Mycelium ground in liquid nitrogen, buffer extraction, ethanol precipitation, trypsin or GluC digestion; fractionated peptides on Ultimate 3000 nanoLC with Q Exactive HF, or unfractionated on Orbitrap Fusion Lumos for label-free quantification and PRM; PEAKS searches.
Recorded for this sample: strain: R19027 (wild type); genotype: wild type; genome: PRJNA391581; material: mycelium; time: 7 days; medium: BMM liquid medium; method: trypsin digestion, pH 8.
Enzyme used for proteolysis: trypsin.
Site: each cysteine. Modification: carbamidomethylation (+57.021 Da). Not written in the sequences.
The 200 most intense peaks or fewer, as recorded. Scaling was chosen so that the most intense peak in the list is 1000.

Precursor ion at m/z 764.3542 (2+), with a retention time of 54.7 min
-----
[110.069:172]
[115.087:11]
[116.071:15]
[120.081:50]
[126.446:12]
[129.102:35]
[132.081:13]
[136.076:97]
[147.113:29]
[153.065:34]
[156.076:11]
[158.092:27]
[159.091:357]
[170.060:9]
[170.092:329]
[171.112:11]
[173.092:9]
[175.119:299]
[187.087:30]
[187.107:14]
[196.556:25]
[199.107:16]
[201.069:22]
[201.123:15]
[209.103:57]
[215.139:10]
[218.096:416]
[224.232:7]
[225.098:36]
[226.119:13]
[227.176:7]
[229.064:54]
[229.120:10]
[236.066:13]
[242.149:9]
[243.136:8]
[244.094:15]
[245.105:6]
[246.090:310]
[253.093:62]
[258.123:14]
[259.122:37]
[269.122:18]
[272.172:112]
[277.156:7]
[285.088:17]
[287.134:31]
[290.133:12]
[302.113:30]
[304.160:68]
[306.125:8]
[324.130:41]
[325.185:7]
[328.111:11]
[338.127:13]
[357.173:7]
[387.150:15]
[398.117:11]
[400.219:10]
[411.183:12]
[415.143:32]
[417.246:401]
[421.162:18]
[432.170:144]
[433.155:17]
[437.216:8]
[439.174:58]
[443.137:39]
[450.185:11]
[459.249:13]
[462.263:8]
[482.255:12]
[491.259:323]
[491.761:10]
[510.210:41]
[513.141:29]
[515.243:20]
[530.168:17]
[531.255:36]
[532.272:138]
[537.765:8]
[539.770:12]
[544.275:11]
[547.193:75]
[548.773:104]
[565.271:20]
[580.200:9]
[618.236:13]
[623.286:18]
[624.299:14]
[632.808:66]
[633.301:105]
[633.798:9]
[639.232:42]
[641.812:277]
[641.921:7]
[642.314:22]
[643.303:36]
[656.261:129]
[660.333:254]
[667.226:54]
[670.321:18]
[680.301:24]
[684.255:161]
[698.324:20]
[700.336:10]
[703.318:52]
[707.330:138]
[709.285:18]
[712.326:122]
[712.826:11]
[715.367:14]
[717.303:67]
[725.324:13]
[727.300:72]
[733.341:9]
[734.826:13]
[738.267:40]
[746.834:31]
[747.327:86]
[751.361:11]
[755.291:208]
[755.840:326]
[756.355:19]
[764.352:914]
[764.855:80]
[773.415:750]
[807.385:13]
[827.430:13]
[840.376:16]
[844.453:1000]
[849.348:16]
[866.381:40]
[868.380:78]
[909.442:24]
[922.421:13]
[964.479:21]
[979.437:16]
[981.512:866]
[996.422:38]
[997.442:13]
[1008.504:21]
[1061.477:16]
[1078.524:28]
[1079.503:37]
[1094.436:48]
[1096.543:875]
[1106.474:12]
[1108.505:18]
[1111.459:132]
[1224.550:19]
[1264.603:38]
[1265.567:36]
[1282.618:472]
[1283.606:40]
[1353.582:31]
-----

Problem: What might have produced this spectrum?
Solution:
  NMWDHALQDIER	99%

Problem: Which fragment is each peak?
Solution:
- 175.119: y1
- 304.160: y2
- 417.246: y3
- 532.272: y4
- 660.333: y5
- 773.415: y6
- 844.453: y7
- 981.512: y8
- 491.259: y8²⁺
- 1096.543: y9
- 548.773: y9²⁺
- 1282.618: y10
- 641.812: y10²⁺
- 707.330: y11²⁺
- 246.090: b2
- 432.170: b3
- 547.193: b4
- 684.255: b5
- 755.291: b6
- 868.380: b7
- 1111.459: b9
- 1224.550: b10
- 1353.582: b11
- 158.092: y1-NH3
- 287.134: y2-NH3
- 400.219: y3-NH3
- 515.243: y4-NH3
- 643.303: y5-NH3
- 827.430: y7-NH3
- 964.479: y8-NH3
- 482.255: y8-H2O²⁺
- 1078.524: y9-H2O
- 1079.503: y9-NH3
- 539.770: y9-H2O²⁺
- 1264.603: y10-H2O
- 632.808: y10-H2O²⁺
- 633.301: y10-NH3²⁺
- 698.324: y11-H2O²⁺
- 229.064: b2-NH3
- 415.143: b3-NH3
- 530.168: b4-NH3
- 667.226: b5-NH3
- 738.267: b6-NH3
- 1094.436: b9-NH3
- 218.096: a2
- 656.261: a5
- 727.300: a6
- 840.376: a7
- 755.840: prec-NH3²⁺
- 764.352: prec²⁺
- 201.123: internal-DI-CO
- 209.103: internal-HA
- 215.139: internal-IE-CO
- 225.098: internal-DH-CO
- 229.120: internal-DI
- 242.149: internal-LQ
- 243.136: internal-IE
- 244.094: internal-QD
- 253.093: internal-DH
- 302.113: internal-WD
- 324.130: internal-DHA
- 433.155: internal-MWD
- 437.216: internal-DHAL
- 439.174: internal-WDH
- 510.210: internal-WDHA
- 159.091: imm. W
- 491.761: y8²⁺ iso1
- 633.798: y10-NH3²⁺ iso1
- 642.314: y10²⁺ iso1
- 764.855: prec²⁺ iso1

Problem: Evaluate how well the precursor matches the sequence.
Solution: The computed m/z is 764.3541; the error is therefore +0.2 ppm.

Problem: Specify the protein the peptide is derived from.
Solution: Actin-like ATPase domain-containing protein (SMACR_05288, A0A8S8ZKZ6), residues 188 to 199.